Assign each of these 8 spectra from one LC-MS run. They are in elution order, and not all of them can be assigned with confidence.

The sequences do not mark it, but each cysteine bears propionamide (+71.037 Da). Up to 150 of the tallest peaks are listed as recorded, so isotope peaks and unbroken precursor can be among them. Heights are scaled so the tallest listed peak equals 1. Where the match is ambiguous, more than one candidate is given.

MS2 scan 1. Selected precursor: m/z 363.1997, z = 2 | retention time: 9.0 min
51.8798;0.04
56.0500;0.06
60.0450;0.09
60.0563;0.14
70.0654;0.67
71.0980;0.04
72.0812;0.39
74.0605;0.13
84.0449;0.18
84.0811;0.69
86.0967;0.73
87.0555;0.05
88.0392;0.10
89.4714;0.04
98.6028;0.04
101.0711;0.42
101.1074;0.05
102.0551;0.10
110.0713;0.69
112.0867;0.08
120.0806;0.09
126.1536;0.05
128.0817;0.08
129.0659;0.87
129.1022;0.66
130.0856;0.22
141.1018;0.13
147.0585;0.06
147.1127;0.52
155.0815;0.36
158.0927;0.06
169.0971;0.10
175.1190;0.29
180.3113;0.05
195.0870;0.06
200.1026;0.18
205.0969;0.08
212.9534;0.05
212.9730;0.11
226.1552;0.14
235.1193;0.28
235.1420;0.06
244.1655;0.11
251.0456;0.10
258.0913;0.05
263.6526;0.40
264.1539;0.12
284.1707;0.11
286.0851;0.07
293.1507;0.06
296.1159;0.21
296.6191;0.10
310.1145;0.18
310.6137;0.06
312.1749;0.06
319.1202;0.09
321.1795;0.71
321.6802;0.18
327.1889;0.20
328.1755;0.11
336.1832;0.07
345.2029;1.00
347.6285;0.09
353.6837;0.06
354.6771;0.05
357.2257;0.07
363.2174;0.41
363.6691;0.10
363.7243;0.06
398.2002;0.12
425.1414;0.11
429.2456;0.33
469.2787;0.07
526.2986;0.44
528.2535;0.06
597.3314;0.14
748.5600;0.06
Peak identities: 70.0654 [immonium P]; 84.0449 [immonium Q-NH3]; 84.0811 [immonium K-NH3]; 101.0711 [a2]; 101.1074 [immonium K]; 129.0659 [b2]; 129.1022 [y1-H2O]; 130.0856 [y1-NH3]; 147.1127 [y1]; 200.1026 [b3]; 263.6526 [y5++]; 264.1539 [y5++ M+1]; 429.2456 [y4]; 526.2986 [y5]; 597.3314 [y6]
Peptide: GAAPPGQK - 60%

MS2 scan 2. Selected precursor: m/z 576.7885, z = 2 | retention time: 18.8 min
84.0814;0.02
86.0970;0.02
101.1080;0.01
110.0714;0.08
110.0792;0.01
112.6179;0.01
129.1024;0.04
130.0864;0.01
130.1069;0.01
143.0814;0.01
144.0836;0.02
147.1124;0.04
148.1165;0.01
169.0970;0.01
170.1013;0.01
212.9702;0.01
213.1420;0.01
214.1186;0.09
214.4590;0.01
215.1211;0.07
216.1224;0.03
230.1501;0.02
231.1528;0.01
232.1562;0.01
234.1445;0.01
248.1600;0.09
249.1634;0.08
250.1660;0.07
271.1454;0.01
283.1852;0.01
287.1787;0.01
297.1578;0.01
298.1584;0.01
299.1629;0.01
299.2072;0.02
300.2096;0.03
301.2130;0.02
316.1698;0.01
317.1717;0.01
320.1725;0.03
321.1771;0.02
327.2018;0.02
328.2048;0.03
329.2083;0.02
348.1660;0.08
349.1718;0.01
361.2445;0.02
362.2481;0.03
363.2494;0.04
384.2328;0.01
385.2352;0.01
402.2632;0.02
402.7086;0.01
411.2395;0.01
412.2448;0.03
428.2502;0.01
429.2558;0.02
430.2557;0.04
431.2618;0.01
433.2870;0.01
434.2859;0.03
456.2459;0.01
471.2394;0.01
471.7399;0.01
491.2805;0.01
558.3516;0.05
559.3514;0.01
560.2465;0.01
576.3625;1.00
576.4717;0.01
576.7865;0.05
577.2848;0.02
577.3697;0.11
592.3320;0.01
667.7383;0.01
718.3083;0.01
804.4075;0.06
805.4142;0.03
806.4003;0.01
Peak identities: no ion series assigned
Peptide: not identified

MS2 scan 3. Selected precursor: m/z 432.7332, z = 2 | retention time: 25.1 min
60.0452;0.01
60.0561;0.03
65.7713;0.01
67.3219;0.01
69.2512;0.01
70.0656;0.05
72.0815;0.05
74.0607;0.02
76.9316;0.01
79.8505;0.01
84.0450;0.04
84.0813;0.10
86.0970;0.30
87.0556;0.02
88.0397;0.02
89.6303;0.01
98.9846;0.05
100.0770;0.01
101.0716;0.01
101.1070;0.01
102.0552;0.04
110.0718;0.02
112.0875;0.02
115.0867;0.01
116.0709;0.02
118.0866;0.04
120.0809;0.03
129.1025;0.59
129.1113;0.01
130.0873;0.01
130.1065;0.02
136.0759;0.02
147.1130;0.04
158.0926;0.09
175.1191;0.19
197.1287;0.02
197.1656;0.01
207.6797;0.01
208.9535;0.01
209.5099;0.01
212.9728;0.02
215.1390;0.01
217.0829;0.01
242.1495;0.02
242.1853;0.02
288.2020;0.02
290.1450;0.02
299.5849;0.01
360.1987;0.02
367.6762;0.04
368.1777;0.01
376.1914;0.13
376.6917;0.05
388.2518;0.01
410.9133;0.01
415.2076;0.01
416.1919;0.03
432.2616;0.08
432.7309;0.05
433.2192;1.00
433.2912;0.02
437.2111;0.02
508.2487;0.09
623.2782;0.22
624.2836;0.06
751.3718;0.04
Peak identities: 84.0813 [immonium K-NH3]; 86.0970 [immonium L/I]; 88.0397 [immonium D]; 101.1070 [immonium K]; 112.0875 [immonium R-NH3]; 120.0809 [immonium F]; 158.0926 [y1-NH3]; 175.1191 [y1]; 242.1853 [b2]; 290.1450 [y2]; 367.6762 [y6-NH3++]; 368.1777 [y6-NH3++ M+1]; 376.1914 [y6++]; 376.6917 [y6++ M+1]; 432.7309 [parent++]; 437.2111 [y3]; 508.2487 [y4]; 623.2782 [y5]; 624.2836 [y5 M+1]; 751.3718 [y6]
Peptide: IKDAFDR - 95%

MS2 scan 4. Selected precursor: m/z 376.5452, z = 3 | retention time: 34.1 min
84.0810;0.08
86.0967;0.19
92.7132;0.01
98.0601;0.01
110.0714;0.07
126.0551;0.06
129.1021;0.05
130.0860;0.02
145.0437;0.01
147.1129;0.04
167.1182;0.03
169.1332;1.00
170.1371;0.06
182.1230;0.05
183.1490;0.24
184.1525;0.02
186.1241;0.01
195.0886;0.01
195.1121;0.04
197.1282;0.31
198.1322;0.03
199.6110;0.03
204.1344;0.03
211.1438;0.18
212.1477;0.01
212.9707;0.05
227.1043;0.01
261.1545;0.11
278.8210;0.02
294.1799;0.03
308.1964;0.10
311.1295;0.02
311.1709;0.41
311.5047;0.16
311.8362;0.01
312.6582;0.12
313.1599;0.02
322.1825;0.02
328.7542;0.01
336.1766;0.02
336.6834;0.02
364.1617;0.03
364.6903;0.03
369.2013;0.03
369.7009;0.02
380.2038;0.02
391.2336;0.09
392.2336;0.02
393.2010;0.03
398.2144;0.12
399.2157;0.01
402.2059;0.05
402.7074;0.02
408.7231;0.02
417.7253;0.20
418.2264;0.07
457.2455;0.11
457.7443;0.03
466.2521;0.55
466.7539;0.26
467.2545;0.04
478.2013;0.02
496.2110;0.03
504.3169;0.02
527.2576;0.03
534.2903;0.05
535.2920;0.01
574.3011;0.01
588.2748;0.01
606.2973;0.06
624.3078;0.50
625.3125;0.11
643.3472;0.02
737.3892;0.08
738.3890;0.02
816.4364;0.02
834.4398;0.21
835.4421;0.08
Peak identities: no ion series assigned
Peptide: no peptide assigned

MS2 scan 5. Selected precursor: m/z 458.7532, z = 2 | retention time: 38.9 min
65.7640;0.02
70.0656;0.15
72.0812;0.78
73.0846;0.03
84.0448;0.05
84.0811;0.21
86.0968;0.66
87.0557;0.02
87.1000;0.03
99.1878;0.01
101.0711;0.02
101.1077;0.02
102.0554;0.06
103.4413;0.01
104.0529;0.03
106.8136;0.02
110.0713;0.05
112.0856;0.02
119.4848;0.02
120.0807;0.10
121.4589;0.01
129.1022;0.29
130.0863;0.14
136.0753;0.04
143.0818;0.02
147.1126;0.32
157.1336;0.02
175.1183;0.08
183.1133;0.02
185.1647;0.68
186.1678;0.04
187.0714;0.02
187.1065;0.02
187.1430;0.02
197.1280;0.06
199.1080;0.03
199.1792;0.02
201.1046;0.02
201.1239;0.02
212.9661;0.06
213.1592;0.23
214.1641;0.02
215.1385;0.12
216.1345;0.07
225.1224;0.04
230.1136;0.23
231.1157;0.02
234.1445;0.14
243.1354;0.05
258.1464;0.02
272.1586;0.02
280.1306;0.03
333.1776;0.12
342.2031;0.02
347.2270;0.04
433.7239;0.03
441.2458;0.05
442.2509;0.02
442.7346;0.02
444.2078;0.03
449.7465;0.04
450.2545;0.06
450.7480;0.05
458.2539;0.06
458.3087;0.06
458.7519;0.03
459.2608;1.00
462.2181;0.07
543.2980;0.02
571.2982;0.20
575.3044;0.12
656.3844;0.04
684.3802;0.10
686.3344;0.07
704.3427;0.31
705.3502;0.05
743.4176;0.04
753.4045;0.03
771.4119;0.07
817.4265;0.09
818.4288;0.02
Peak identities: 72.0812 [immonium V]; 73.0846 [immonium V M+1]; 84.0448 [immonium E-H2O]; 84.0811 [immonium K-NH3]; 86.0968 [immonium L/I]; 87.1000 [immonium L/I M+1]; 101.1077 [immonium K]; 102.0554 [immonium E]; 129.1022 [y1-H2O]; 130.0863 [y1-NH3]; 147.1126 [y1]; 185.1647 [a2]; 186.1678 [a2 M+1]; 187.0714 [int EG]; 213.1592 [b2]; 214.1641 [b2 M+1]; 215.1385 [int LE-CO]; 225.1224 [int LE-H2O]; 243.1354 [int LE]; 258.1464 [y2-H2O]; 333.1776 [y3]; 342.2031 [b3]; 444.2078 [y4-H2O]; 449.7465 [parent-H2O++]; 458.7519 [parent++]; 462.2181 [y4]; 575.3044 [y5]; 686.3344 [y6-H2O]; 704.3427 [y6]; 705.3502 [y6 M+1]; 817.4265 [y7]; 818.4288 [y7 M+1]
Peptide: VLELEGEK - 95%

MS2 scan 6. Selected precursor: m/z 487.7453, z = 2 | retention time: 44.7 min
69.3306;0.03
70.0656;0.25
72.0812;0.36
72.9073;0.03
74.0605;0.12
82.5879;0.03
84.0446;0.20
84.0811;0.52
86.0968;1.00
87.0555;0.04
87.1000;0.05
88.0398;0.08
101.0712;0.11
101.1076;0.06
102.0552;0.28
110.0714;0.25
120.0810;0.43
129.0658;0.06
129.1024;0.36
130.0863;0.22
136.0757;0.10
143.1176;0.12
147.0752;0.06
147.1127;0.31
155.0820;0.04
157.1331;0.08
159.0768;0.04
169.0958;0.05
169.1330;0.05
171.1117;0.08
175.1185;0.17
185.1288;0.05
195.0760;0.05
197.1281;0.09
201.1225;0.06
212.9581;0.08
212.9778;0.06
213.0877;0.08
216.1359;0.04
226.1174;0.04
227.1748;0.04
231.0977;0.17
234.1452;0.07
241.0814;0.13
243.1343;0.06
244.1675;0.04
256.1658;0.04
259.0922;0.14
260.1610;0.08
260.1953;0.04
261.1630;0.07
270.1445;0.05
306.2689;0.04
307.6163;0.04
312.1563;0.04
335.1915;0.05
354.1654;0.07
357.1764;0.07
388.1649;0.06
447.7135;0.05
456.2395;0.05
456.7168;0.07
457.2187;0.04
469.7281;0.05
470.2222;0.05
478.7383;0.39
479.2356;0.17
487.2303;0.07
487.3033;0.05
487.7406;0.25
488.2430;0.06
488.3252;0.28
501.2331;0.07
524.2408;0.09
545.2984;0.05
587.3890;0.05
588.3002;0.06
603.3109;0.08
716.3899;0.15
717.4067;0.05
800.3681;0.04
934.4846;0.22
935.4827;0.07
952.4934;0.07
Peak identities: no ion series assigned
Peptide: no reliable match

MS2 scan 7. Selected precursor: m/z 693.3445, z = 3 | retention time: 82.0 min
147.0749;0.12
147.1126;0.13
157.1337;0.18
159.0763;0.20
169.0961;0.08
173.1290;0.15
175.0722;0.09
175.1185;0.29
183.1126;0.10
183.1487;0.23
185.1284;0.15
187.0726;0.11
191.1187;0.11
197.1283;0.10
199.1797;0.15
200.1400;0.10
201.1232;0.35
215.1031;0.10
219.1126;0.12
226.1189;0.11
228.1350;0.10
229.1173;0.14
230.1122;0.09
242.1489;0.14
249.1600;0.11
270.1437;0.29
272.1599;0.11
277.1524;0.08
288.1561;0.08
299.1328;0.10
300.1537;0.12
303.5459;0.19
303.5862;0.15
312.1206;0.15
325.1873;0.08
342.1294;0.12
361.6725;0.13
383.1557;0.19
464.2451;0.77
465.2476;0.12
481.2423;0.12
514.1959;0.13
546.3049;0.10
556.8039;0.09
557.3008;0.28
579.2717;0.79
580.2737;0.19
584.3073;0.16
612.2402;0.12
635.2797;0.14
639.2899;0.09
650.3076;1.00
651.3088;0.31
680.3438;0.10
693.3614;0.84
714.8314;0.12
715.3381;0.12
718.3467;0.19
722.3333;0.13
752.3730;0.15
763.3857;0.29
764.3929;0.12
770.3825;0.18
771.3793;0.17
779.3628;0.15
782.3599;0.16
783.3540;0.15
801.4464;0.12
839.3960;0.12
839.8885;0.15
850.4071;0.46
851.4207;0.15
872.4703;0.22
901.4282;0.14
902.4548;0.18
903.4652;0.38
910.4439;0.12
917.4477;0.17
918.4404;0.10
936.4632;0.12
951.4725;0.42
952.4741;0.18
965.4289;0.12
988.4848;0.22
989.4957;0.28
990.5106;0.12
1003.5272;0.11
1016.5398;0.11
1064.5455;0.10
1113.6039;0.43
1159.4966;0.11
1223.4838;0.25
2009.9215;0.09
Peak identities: no ion series assigned
Peptide: no peptide assigned

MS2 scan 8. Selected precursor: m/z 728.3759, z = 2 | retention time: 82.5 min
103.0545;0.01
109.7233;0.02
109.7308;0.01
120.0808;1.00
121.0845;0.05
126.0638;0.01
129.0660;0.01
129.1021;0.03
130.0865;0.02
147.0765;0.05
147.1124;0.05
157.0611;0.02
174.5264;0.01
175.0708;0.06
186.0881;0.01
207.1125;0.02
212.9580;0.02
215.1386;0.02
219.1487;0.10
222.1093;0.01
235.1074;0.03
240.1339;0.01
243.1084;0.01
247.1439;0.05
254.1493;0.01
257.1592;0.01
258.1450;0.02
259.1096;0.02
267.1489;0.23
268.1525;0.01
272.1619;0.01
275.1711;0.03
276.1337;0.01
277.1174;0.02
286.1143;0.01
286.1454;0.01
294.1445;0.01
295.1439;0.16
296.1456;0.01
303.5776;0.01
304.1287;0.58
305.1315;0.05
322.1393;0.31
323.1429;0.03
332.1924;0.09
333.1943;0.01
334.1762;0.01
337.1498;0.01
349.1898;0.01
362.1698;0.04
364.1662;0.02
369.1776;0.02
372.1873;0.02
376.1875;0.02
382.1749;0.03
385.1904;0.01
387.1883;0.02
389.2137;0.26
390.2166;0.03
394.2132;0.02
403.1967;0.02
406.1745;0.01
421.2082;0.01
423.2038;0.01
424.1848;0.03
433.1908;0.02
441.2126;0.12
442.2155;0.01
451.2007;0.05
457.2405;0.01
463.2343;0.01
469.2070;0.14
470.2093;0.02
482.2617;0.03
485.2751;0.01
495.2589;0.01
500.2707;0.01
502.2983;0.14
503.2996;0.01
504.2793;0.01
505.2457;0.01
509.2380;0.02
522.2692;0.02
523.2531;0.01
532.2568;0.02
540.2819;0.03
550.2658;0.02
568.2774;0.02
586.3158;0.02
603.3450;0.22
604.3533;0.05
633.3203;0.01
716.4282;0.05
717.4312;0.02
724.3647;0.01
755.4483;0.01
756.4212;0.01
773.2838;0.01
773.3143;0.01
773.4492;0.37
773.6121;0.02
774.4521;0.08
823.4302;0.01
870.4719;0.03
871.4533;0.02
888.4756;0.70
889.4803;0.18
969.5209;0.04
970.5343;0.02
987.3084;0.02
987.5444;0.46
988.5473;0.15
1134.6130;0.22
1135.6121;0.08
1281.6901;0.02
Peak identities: no ion series assigned
Peptide: unknown

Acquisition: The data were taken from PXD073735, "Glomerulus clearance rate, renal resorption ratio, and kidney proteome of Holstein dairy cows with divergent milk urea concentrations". Sample source (organism): Bos taurus. For digestion, trypsin was used. The data come from Q Exactive HF.